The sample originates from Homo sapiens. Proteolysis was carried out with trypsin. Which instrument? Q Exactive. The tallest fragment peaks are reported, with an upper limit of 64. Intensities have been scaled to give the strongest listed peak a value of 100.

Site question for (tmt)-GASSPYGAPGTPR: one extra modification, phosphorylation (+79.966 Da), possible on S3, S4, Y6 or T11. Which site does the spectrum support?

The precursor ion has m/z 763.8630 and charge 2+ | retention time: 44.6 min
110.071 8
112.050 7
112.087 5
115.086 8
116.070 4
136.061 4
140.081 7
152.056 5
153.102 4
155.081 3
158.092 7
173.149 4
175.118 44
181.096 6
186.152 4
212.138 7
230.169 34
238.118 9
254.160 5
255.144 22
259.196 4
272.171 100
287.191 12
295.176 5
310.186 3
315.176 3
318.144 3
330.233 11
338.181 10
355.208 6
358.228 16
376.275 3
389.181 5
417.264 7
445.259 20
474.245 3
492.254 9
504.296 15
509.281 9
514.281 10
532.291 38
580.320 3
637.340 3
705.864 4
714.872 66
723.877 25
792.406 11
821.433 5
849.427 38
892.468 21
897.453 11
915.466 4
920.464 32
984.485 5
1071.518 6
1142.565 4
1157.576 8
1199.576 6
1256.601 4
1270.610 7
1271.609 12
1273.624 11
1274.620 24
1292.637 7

Ion(s) b6 at 792.406, b7 at 849.427 and b8 at 920.464: match for T11, no match for Y6. Judged by b4 at 532.291, b7 at 849.427 and b8 at 920.464, the fit is to T11 and not to S4. When tested against b4 at 532.291, b7 at 849.427 and b8 at 920.464, the placement at T11 holds and the placement at S3 does not. The modification sits at T11, so the peptide is (tmt)-GASSPYGAPGT(ph)PR.

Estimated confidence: 99%
Peak assignments: y1 +R 175.118, y2 +P 272.171, b1 +(tmt)-G 287.191, b2 +A 358.228, b3 +S 445.259, b4 +S 532.291, b6 +PY 792.406, b7 +G 849.427, b8 +A 920.464, y1-NH3 158.092, y2-H2O 254.160, y2-NH3 255.144, y3-H3PO4 355.208, y5-H3PO4 509.281, y6-H3PO4 580.320, y7-H3PO4 637.340, y9-H3PO4 897.453, y10-H3PO4 984.485, y11-H3PO4 1071.518, y12-H3PO4 1142.565, b4-H2O 514.281, b11-H3PO4 1157.576, a1 259.196, a2 330.233, a3 417.264, a4 504.296, a7 821.433, a8 892.468, p-H3PO4++ 714.872, PG internal 155.081, PYG internal 318.144, PYGA internal 389.181, immonium R-NH3 112.087, cleaved tag 230.169